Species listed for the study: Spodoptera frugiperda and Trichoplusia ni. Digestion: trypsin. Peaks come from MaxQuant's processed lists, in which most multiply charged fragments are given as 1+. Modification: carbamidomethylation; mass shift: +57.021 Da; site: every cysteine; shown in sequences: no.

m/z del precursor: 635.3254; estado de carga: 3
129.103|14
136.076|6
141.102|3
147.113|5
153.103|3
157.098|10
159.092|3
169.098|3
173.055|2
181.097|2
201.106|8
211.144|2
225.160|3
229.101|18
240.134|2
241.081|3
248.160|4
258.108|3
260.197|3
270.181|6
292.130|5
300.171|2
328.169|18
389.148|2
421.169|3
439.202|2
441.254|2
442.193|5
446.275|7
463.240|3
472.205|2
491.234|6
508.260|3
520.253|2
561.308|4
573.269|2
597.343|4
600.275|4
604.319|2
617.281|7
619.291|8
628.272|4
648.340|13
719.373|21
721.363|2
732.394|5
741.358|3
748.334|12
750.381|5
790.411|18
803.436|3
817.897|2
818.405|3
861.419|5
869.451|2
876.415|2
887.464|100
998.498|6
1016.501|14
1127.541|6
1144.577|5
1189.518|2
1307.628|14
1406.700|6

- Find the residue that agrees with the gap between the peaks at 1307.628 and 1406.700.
  They sit 99.072 apart, and that matches valine (V) (residue mass 99.068).

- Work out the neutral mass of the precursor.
  1902.954 Da, obtained as 3 × (m/z − 1.00728).

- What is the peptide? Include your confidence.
  GVLPMVYQEPAASDWLK, 0.99

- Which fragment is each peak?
  y1+ = 147.113, y2+ = 260.197, y3+ = 446.275, y4+ = 561.308, y5+ = 648.340, y6+ = 719.373, y7+ = 790.411, y8+ = 887.464, y9+ = 1016.501, y11+ = 1307.628, y12+ = 1406.700, y14++ = 817.897, b2+ = 157.098, b3+ = 270.181, b6+ = 597.343, y8-H2O+ = 869.451, y9-H2O+ = 998.498, y10-NH3+ = 1127.541, a2+ = 129.103, internal-PA-CO = 141.102, internal-PA = 169.098, internal-PM-CO = 201.106, internal-LP = 211.144, internal-PM = 229.101, internal-PAA = 240.134, internal-QE = 258.108, internal-YQ = 292.130, internal-WL = 300.171, internal-PMV = 328.169, internal-SDW = 389.148, internal-YQE = 421.169, internal-VLPM = 441.254, internal-PAASD = 442.193, internal-PMVY = 491.234, internal-PMVYQ = 619.291, internal-PAASDW = 628.272, internal-PMVYQE = 748.334, imm. Y = 136.076, imm. W = 159.092, y14++ isotope = 818.405

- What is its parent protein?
  Pyruvate kinase (LOC113500423, A0A7E5W8P4, Trichoplusia ni), residues 473 to 489.